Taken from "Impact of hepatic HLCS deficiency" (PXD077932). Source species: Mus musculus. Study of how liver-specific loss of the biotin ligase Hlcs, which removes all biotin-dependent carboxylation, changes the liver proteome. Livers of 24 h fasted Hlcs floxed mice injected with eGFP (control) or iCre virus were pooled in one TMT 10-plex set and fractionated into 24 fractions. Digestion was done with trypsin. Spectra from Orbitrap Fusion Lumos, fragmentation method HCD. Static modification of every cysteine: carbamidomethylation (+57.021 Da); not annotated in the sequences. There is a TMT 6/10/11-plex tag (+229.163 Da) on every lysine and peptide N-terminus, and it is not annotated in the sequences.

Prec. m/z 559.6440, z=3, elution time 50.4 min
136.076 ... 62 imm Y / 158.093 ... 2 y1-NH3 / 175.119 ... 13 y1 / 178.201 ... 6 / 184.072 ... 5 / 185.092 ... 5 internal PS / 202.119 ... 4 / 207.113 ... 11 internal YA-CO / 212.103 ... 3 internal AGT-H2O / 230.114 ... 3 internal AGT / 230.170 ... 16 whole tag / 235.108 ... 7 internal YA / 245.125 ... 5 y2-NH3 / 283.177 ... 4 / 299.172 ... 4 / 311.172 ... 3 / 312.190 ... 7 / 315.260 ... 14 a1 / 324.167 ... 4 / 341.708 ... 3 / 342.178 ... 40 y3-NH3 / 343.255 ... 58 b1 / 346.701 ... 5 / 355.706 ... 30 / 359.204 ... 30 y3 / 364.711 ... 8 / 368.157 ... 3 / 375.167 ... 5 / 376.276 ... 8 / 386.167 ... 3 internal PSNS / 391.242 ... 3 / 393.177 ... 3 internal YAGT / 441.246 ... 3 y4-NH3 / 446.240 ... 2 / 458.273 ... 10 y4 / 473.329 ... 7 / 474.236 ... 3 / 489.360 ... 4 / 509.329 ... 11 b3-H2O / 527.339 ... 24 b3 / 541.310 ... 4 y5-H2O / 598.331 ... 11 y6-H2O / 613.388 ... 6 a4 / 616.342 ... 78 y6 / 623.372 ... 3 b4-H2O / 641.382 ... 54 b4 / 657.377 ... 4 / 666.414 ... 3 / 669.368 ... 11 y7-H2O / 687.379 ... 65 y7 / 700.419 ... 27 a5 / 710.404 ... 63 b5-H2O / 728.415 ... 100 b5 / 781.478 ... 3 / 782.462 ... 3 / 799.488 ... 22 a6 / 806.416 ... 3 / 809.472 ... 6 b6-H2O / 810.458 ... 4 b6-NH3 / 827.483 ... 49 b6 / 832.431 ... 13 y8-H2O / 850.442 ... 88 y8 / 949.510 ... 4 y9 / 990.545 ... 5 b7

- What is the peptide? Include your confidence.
  LPSNSVYAGTVPSR
Match confidence: 99%

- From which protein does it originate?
  Mitochondrial antiviral-signaling protein (Mavs, Q8VCF0), residues 326 to 339.

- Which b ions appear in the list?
  b1, b3, b4, b5, b6 and b7.

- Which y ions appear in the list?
  y1, y3, y4, y6, y7, y8 and y9.

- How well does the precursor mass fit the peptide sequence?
  The calculated m/z is 559.6438, so the error is +0.3 ppm.